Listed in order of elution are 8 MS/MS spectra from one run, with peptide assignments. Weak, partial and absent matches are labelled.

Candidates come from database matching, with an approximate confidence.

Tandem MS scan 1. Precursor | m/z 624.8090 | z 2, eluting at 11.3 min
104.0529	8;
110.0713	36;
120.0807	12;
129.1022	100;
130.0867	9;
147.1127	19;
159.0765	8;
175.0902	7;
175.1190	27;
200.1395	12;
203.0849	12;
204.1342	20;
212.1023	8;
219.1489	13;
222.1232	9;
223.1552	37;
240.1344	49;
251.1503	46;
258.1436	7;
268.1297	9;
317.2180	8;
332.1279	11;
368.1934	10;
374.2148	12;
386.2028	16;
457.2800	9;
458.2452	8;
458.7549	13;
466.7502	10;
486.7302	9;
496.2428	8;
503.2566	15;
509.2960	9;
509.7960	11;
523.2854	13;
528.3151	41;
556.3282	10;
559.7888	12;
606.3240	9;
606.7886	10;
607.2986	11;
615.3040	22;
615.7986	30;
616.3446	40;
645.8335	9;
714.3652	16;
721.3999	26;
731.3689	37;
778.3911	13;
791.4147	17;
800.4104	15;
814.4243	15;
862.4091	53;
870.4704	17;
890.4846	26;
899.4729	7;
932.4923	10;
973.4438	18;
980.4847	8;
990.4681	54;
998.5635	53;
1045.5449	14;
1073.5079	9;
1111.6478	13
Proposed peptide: EKQMDLEQAR via the M+1 peak
Confidence: confident, 99%
Alternative assignments: -
PTMs: none
Explained intensity: 34%
Fragment annotation:
104.0529	8 <imm M>;
110.0713	36 <n/a>;
120.0807	12 <n/a>;
129.1022	100 <n/a>;
130.0867	9 <n/a>;
147.1127	19 <n/a>;
159.0765	8 <n/a>;
175.0902	7 <n/a>;
175.1190	27 <y1>;
200.1395	12 <n/a>;
203.0849	12 <n/a>;
204.1342	20 <n/a>;
212.1023	8 <n/a>;
219.1489	13 <n/a>;
222.1232	9 <n/a>;
223.1552	37 <n/a>;
240.1344	49 <b2-H2O>;
251.1503	46 <n/a>;
258.1436	7 <b2>;
268.1297	9 <n/a>;
317.2180	8 <n/a>;
332.1279	11 <n/a>;
368.1934	10 <b3-H2O>;
374.2148	12 <y3>;
386.2028	16 <b3>;
457.2800	9 <n/a>;
458.2452	8 <n/a>;
458.7549	13 <n/a>;
466.7502	10 <n/a>;
486.7302	9 <y8-H2O 2+>;
496.2428	8 <n/a>;
503.2566	15 <y4>;
509.2960	9 <n/a>;
509.7960	11 <n/a>;
523.2854	13 <n/a>;
528.3151	41 <n/a>;
556.3282	10 <n/a>;
559.7888	12 <y9 2+>;
606.3240	9 <n/a>;
606.7886	10 <n/a>;
607.2986	11 <n/a>;
615.3040	22 <parent-H2O 2+>;
615.7986	30 <parent-NH3 2+>;
616.3446	40 <y5>;
645.8335	9 <n/a>;
714.3652	16 <n/a>;
721.3999	26 <n/a>;
731.3689	37 <y6>;
778.3911	13 <n/a>;
791.4147	17 <n/a>;
800.4104	15 <n/a>;
814.4243	15 <n/a>;
862.4091	53 <y7>;
870.4704	17 <n/a>;
890.4846	26 <n/a>;
899.4729	7 <n/a>;
932.4923	10 <n/a>;
973.4438	18 <y8-NH3>;
980.4847	8 <n/a>;
990.4681	54 <y8>;
998.5635	53 <n/a>;
1045.5449	14 <n/a>;
1073.5079	9 <n/a>;
1111.6478	13 <n/a>

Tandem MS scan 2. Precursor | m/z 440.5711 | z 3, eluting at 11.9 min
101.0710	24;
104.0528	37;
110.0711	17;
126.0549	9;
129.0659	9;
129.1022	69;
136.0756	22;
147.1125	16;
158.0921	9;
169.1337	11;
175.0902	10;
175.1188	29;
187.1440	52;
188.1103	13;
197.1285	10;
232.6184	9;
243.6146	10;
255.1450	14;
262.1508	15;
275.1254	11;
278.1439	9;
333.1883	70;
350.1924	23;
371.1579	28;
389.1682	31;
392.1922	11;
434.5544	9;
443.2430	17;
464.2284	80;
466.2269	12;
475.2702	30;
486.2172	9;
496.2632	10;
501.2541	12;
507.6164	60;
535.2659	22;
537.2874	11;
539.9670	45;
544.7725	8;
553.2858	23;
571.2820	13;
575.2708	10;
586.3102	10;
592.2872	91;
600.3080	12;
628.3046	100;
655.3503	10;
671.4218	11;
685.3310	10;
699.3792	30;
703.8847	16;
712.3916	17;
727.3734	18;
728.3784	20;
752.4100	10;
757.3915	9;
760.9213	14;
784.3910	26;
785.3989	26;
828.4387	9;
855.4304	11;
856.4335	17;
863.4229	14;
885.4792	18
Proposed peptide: unknown

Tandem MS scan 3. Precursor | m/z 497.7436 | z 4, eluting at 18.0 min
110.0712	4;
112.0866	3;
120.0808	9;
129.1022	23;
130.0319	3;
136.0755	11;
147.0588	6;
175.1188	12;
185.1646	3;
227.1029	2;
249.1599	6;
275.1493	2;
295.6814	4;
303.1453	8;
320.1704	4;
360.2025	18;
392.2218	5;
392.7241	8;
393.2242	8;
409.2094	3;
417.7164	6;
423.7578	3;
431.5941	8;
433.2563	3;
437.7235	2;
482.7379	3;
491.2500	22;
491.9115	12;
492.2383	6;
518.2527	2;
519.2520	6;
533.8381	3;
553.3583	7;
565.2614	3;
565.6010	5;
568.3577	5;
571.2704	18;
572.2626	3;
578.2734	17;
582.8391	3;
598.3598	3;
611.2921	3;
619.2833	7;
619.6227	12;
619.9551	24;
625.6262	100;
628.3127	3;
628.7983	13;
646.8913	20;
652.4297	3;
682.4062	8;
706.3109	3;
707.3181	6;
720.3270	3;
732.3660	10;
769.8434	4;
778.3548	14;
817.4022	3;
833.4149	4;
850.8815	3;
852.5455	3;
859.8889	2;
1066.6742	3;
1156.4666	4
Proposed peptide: IYRPSDTC(+71.04)FDEMKRR
Confidence: probable, 90%
Alternative assignments: -
PTMs: propionamide on C8
Explained intensity: 53%
Fragment annotation:
110.0712	4 <n/a>;
112.0866	3 <imm R-NH3>;
120.0808	9 <imm F>;
129.1022	23 <n/a>;
130.0319	3 <n/a>;
136.0755	11 <imm Y>;
147.0588	6 <n/a>;
175.1188	12 <y1>;
185.1646	3 <n/a>;
227.1029	2 <n/a>;
249.1599	6 <a2>;
275.1493	2 <n/a>;
295.6814	4 <y4 2+>;
303.1453	8 <n/a>;
320.1704	4 <YR internal>;
360.2025	18 <y5 2+>;
392.2218	5 <n/a>;
392.7241	8 <n/a>;
393.2242	8 <n/a>;
409.2094	3 <n/a>;
417.7164	6 <y6 2+>;
423.7578	3 <n/a>;
431.5941	8 <n/a>;
433.2563	3 <b3>;
437.7235	2 <n/a>;
482.7379	3 <y7-NH3 2+>;
491.2500	22 <y7 2+>;
491.9115	12 <n/a>;
492.2383	6 <n/a>;
518.2527	2 <n/a>;
519.2520	6 <n/a>;
533.8381	3 <n/a>;
553.3583	7 <n/a>;
565.2614	3 <n/a>;
565.6010	5 <n/a>;
568.3577	5 <n/a>;
571.2704	18 <y13 3+>;
572.2626	3 <n/a>;
578.2734	17 <y8 2+>;
582.8391	3 <n/a>;
598.3598	3 <n/a>;
611.2921	3 <n/a>;
619.2833	7 <n/a>;
619.6227	12 <n/a>;
619.9551	24 <n/a>;
625.6262	100 <y14 3+>;
628.3127	3 <n/a>;
628.7983	13 <y9 2+>;
646.8913	20 <n/a>;
652.4297	3 <n/a>;
682.4062	8 <n/a>;
706.3109	3 <n/a>;
707.3181	6 <n/a>;
720.3270	3 <n/a>;
732.3660	10 <b6>;
769.8434	4 <y12-NH3 2+>;
778.3548	14 <y12 2+>;
817.4022	3 <y6-NH3>;
833.4149	4 <b7>;
850.8815	3 <n/a>;
852.5455	3 <n/a>;
859.8889	2 <n/a>;
1066.6742	3 <n/a>;
1156.4666	4 <n/a>

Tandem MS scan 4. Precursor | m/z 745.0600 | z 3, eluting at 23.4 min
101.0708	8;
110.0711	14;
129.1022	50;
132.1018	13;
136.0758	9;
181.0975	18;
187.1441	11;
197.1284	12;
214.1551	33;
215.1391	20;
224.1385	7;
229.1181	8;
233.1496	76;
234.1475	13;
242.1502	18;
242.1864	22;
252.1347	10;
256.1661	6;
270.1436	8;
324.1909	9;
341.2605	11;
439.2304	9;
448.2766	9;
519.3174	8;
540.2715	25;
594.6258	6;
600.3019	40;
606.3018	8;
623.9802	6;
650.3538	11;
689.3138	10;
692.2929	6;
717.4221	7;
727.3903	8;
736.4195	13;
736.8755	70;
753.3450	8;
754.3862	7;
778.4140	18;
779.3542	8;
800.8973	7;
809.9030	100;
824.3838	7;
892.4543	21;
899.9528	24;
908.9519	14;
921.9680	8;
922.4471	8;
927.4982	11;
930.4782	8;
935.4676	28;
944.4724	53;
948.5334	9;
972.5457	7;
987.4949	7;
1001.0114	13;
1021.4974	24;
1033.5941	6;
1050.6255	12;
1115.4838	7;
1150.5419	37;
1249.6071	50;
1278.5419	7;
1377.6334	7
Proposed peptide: LKVYAGASHPHEAQQ(+0.98)PTAITL
Confidence: possible, 55%
Alternative assignments: LKVYAGASHPHEAQ(+0.98)QPTAITL (unlikely, 30%); something unlisted (unlikely, 15%)
The site of the modification is ambiguous.
Fragment annotation (top candidate):
101.0708	8 <imm Q>;
110.0711	14 <imm H>;
129.1022	50 <n/a>;
132.1018	13 <y1>;
136.0758	9 <imm Y>;
181.0975	18 <n/a>;
187.1441	11 <n/a>;
197.1284	12 <n/a>;
214.1551	33 <n/a>;
215.1391	20 <y2-H2O>;
224.1385	7 <n/a>;
229.1181	8 <n/a>;
233.1496	76 <y2>;
234.1475	13 <n/a>;
242.1502	18 <n/a>;
242.1864	22 <b2>;
252.1347	10 <PTA-H2O internal>;
256.1661	6 <n/a>;
270.1436	8 <PTA internal>;
324.1909	9 <n/a>;
341.2605	11 <n/a>;
439.2304	9 <n/a>;
448.2766	9 <n/a>;
519.3174	8 <n/a>;
540.2715	25 <n/a>;
594.6258	6 <n/a>;
600.3019	40 <n/a>;
606.3018	8 <n/a>;
623.9802	6 <n/a>;
650.3538	11 <n/a>;
689.3138	10 <n/a>;
692.2929	6 <n/a>;
717.4221	7 <n/a>;
727.3903	8 <y7-NH3>;
736.4195	13 <n/a>;
736.8755	70 <n/a>;
753.3450	8 <n/a>;
754.3862	7 <n/a>;
778.4140	18 <n/a>;
779.3542	8 <n/a>;
800.8973	7 <b15-H2O 2+>;
809.9030	100 <b15 2+>;
824.3838	7 <n/a>;
892.4543	21 <n/a>;
899.9528	24 <b17-H2O 2+>;
908.9519	14 <b17 2+>;
921.9680	8 <n/a>;
922.4471	8 <n/a>;
927.4982	11 <b9>;
930.4782	8 <n/a>;
935.4676	28 <b18-H2O 2+>;
944.4724	53 <b18 2+>;
948.5334	9 <n/a>;
972.5457	7 <n/a>;
987.4949	7 <y19-H2O 2+>;
1001.0114	13 <b19 2+>;
1021.4974	24 <n/a>;
1033.5941	6 <n/a>;
1050.6255	12 <n/a>;
1115.4838	7 <n/a>;
1150.5419	37 <n/a>;
1249.6071	50 <n/a>;
1278.5419	7 <n/a>;
1377.6334	7 <n/a>

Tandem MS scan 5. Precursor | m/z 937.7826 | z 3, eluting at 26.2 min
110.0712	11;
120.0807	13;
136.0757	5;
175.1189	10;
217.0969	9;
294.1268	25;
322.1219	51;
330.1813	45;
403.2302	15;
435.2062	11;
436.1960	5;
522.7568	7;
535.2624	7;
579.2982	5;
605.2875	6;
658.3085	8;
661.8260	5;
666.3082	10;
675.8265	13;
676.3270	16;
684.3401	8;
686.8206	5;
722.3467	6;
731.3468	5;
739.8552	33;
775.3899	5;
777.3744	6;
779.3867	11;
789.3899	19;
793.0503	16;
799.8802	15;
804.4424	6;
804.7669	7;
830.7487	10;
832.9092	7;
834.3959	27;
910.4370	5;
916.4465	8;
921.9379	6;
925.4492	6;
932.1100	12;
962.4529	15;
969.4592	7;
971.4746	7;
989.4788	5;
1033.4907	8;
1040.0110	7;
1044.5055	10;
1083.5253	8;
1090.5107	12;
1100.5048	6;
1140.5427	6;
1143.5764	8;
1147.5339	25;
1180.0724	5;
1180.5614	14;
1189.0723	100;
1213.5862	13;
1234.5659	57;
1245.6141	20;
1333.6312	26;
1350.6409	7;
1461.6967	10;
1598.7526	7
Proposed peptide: FC(+71.04)LPNSHVMIHQVSGGAQGTASDVER
Confidence: likely, 75%
Alternative assignments: something unlisted (unlikely, 25%)
Fragment annotation:
110.0712	11 <imm H>;
120.0807	13 <imm F>;
136.0757	5 <n/a>;
175.1189	10 <y1>;
217.0969	9 <n/a>;
294.1268	25 <a2>;
322.1219	51 <b2>;
330.1813	45 <n/a>;
403.2302	15 <y3>;
435.2062	11 <b3>;
436.1960	5 <PNSH internal>;
522.7568	7 <n/a>;
535.2624	7 <PNSHV internal>;
579.2982	5 <n/a>;
605.2875	6 <y5>;
658.3085	8 <n/a>;
661.8260	5 <n/a>;
666.3082	10 <n/a>;
675.8265	13 <b11 2+>;
676.3270	16 <y6>;
684.3401	8 <n/a>;
686.8206	5 <n/a>;
722.3467	6 <y15-H2O 2+>;
731.3468	5 <y15 2+>;
739.8552	33 <b12 2+>;
775.3899	5 <n/a>;
777.3744	6 <y7>;
779.3867	11 <n/a>;
789.3899	19 <b13 2+>;
793.0503	16 <y23 3+>;
799.8802	15 <y16 2+>;
804.4424	6 <n/a>;
804.7669	7 <n/a>;
830.7487	10 <y24 3+>;
832.9092	7 <b14 2+>;
834.3959	27 <y8>;
910.4370	5 <n/a>;
916.4465	8 <b17-H2O 2+>;
921.9379	6 <y18 2+>;
925.4492	6 <b17 2+>;
932.1100	12 <parent-NH3 3+>;
962.4529	15 <y9>;
969.4592	7 <b8>;
971.4746	7 <y19 2+>;
989.4788	5 <b18 2+>;
1033.4907	8 <y10>;
1040.0110	7 <y20 2+>;
1044.5055	10 <n/a>;
1083.5253	8 <y21 2+>;
1090.5107	12 <y11>;
1100.5048	6 <b9>;
1140.5427	6 <y22 2+>;
1143.5764	8 <n/a>;
1147.5339	25 <y12>;
1180.0724	5 <y23-H2O 2+>;
1180.5614	14 <y23-NH3 2+>;
1189.0723	100 <y23 2+>;
1213.5862	13 <b10>;
1234.5659	57 <y13>;
1245.6141	20 <y24 2+>;
1333.6312	26 <y14>;
1350.6409	7 <b11>;
1461.6967	10 <y15>;
1598.7526	7 <y16>

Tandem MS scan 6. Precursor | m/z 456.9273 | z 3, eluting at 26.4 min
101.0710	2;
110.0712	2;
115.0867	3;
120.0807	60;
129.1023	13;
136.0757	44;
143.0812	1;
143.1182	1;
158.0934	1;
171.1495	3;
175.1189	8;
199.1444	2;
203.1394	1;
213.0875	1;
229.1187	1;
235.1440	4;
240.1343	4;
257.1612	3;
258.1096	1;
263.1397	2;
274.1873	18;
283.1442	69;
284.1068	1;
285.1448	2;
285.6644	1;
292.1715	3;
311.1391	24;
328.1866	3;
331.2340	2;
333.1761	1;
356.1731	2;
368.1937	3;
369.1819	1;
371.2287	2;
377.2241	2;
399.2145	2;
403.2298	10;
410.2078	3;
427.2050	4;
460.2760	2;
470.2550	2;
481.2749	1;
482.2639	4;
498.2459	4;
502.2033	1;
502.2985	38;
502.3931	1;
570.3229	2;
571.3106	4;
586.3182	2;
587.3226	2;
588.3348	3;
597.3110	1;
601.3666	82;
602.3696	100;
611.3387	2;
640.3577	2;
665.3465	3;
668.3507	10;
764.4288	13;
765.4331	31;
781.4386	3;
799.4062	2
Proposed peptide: AAFHALGLQEKIA
Confidence: confident, 99%
Alternative assignments: -
PTMs: none
Explained intensity: 18%
Fragment annotation:
101.0710	2 <imm Q>;
110.0712	2 <imm H>;
115.0867	3 <a2>;
120.0807	60 <imm F>;
129.1023	13 <n/a>;
136.0757	44 <n/a>;
143.0812	1 <b2>;
143.1182	1 <n/a>;
158.0934	1 <n/a>;
171.1495	3 <n/a>;
175.1189	8 <n/a>;
199.1444	2 <n/a>;
203.1394	1 <y2>;
213.0875	1 <n/a>;
229.1187	1 <n/a>;
235.1440	4 <n/a>;
240.1343	4 <n/a>;
257.1612	3 <n/a>;
258.1096	1 <n/a>;
263.1397	2 <n/a>;
274.1873	18 <n/a>;
283.1442	69 <n/a>;
284.1068	1 <n/a>;
285.1448	2 <n/a>;
285.6644	1 <y5-H2O 2+>;
292.1715	3 <n/a>;
311.1391	24 <n/a>;
328.1866	3 <n/a>;
331.2340	2 <y3>;
333.1761	1 <n/a>;
356.1731	2 <n/a>;
368.1937	3 <n/a>;
369.1819	1 <n/a>;
371.2287	2 <n/a>;
377.2241	2 <n/a>;
399.2145	2 <a4>;
403.2298	10 <n/a>;
410.2078	3 <n/a>;
427.2050	4 <b4>;
460.2760	2 <y4>;
470.2550	2 <n/a>;
481.2749	1 <n/a>;
482.2639	4 <n/a>;
498.2459	4 <b5>;
502.2033	1 <n/a>;
502.2985	38 <n/a>;
502.3931	1 <n/a>;
570.3229	2 <y5-H2O>;
571.3106	4 <y5-NH3>;
586.3182	2 <n/a>;
587.3226	2 <n/a>;
588.3348	3 <y5>;
597.3110	1 <n/a>;
601.3666	82 <n/a>;
602.3696	100 <n/a>;
611.3387	2 <n/a>;
640.3577	2 <b12 2+>;
665.3465	3 <n/a>;
668.3507	10 <b7>;
764.4288	13 <n/a>;
765.4331	31 <n/a>;
781.4386	3 <b8>;
799.4062	2 <n/a>

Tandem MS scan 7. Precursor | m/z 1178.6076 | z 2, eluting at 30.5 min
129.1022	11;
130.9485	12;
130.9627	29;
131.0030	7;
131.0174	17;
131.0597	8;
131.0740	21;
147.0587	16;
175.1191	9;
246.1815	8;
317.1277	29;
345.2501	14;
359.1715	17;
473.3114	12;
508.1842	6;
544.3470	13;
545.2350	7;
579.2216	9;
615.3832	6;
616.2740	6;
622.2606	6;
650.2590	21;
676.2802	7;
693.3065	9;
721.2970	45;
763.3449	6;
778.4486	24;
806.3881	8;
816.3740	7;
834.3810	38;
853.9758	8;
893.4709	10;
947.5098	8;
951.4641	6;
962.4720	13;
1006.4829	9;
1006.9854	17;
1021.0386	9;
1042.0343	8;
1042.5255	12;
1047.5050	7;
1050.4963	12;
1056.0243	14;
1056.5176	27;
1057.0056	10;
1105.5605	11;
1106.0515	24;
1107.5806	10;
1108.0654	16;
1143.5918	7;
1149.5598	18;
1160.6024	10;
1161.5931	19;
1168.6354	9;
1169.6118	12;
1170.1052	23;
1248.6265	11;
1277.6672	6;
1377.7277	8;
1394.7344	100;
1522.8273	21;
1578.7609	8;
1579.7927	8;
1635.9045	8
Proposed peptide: AAC(+71.04)FGEALKPEFKDYAAQVVK
Confidence: likely, 75%
Alternative assignments: something unlisted (unlikely, 25%)
Fragment annotation:
129.1022	11 <y1-H2O>;
130.9485	12 <n/a>;
130.9627	29 <n/a>;
131.0030	7 <n/a>;
131.0174	17 <n/a>;
131.0597	8 <n/a>;
131.0740	21 <n/a>;
147.0587	16 <n/a>;
175.1191	9 <n/a>;
246.1815	8 <y2>;
317.1277	29 <b3>;
345.2501	14 <y3>;
359.1715	17 <n/a>;
473.3114	12 <y4>;
508.1842	6 <C(+71.04)FGE internal>;
544.3470	13 <y5>;
545.2350	7 <n/a>;
579.2216	9 <n/a>;
615.3832	6 <y6>;
616.2740	6 <n/a>;
622.2606	6 <n/a>;
650.2590	21 <b6>;
676.2802	7 <n/a>;
693.3065	9 <a7>;
721.2970	45 <b7>;
763.3449	6 <n/a>;
778.4486	24 <y7>;
806.3881	8 <a8>;
816.3740	7 <b8-H2O>;
834.3810	38 <b8>;
853.9758	8 <y15 2+>;
893.4709	10 <y8>;
947.5098	8 <n/a>;
951.4641	6 <n/a>;
962.4720	13 <b9>;
1006.4829	9 <b18 2+>;
1006.9854	17 <b18 2+ iso1>;
1021.0386	9 <n/a>;
1042.0343	8 <n/a>;
1042.5255	12 <n/a>;
1047.5050	7 <b19-NH3 2+>;
1050.4963	12 <n/a>;
1056.0243	14 <b19 2+>;
1056.5176	27 <b19 2+ iso1>;
1057.0056	10 <n/a>;
1105.5605	11 <b20 2+>;
1106.0515	24 <n/a>;
1107.5806	10 <y19 2+>;
1108.0654	16 <n/a>;
1143.5918	7 <n/a>;
1149.5598	18 <n/a>;
1160.6024	10 <n/a>;
1161.5931	19 <n/a>;
1168.6354	9 <y10>;
1169.6118	12 <parent-H2O 2+>;
1170.1052	23 <parent-NH3 2+>;
1248.6265	11 <n/a>;
1277.6672	6 <n/a>;
1377.7277	8 <n/a>;
1394.7344	100 <y12>;
1522.8273	21 <y13>;
1578.7609	8 <b14>;
1579.7927	8 <n/a>;
1635.9045	8 <y14>

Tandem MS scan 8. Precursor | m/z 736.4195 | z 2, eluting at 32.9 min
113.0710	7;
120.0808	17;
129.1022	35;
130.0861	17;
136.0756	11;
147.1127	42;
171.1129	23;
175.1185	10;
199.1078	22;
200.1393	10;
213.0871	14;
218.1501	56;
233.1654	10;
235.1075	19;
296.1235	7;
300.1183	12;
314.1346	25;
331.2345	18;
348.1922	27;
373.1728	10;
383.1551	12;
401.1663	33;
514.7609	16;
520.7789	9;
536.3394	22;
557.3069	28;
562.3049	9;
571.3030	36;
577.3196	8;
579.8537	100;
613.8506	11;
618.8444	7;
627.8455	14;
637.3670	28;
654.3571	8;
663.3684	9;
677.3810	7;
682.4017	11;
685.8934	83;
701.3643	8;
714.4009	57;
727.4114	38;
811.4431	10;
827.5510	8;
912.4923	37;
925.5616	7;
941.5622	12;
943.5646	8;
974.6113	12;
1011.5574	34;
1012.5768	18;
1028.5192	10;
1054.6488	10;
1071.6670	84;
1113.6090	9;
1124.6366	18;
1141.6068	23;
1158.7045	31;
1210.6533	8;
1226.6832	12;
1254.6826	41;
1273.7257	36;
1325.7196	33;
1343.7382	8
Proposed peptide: SFIIVTESGILHR
Confidence: probable, 90%
Alternative assignments: -
PTMs: none
Explained intensity: 16%
Fragment annotation:
113.0710	7 <n/a>;
120.0808	17 <imm F>;
129.1022	35 <n/a>;
130.0861	17 <n/a>;
136.0756	11 <n/a>;
147.1127	42 <n/a>;
171.1129	23 <n/a>;
175.1185	10 <y1>;
199.1078	22 <n/a>;
200.1393	10 <n/a>;
213.0871	14 <n/a>;
218.1501	56 <n/a>;
233.1654	10 <n/a>;
235.1075	19 <b2>;
296.1235	7 <n/a>;
300.1183	12 <n/a>;
314.1346	25 <n/a>;
331.2345	18 <n/a>;
348.1922	27 <b3>;
373.1728	10 <n/a>;
383.1551	12 <n/a>;
401.1663	33 <n/a>;
514.7609	16 <n/a>;
520.7789	9 <n/a>;
536.3394	22 <n/a>;
557.3069	28 <n/a>;
562.3049	9 <n/a>;
571.3030	36 <n/a>;
577.3196	8 <n/a>;
579.8537	100 <n/a>;
613.8506	11 <n/a>;
618.8444	7 <n/a>;
627.8455	14 <n/a>;
637.3670	28 <n/a>;
654.3571	8 <n/a>;
663.3684	9 <n/a>;
677.3810	7 <n/a>;
682.4017	11 <y6>;
685.8934	83 <n/a>;
701.3643	8 <n/a>;
714.4009	57 <n/a>;
727.4114	38 <parent-H2O 2+>;
811.4431	10 <y7>;
827.5510	8 <n/a>;
912.4923	37 <y8>;
925.5616	7 <n/a>;
941.5622	12 <n/a>;
943.5646	8 <n/a>;
974.6113	12 <n/a>;
1011.5574	34 <y9>;
1012.5768	18 <n/a>;
1028.5192	10 <n/a>;
1054.6488	10 <n/a>;
1071.6670	84 <n/a>;
1113.6090	9 <n/a>;
1124.6366	18 <y10>;
1141.6068	23 <n/a>;
1158.7045	31 <n/a>;
1210.6533	8 <n/a>;
1226.6832	12 <n/a>;
1254.6826	41 <n/a>;
1273.7257	36 <n/a>;
1325.7196	33 <n/a>;
1343.7382	8 <n/a>
Looks chimeric with: TPDSPFIRNLLAK/2 at m/z 736.42, with y1 147.11, b2 199.11, y2 218.15, b3 314.13, y3 331.23, b4 401.17, y7 827.55, y8 974.61, b9 1028.52, y9 1071.67, b10 1141.61, y10 1158.70, b11 1254.68, y11 1273.73, b12 1325.72

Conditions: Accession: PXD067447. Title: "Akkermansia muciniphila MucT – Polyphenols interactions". The sample under study is from Akkermansia muciniphila ATCC BAA-835. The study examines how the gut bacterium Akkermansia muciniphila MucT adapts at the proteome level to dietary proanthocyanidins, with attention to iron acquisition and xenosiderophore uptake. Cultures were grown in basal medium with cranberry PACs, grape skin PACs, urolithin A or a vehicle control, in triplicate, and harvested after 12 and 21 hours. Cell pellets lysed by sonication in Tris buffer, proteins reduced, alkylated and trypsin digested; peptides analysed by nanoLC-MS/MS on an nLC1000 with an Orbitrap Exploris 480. The sample: strain: MucT (ATCC BAA-835); material: cells; medium: basal medium; treatment: vehicle control; time: 12 h. The sample was digested using trypsin. MS instrument: Orbitrap Exploris 480 | fragmentation: HCD.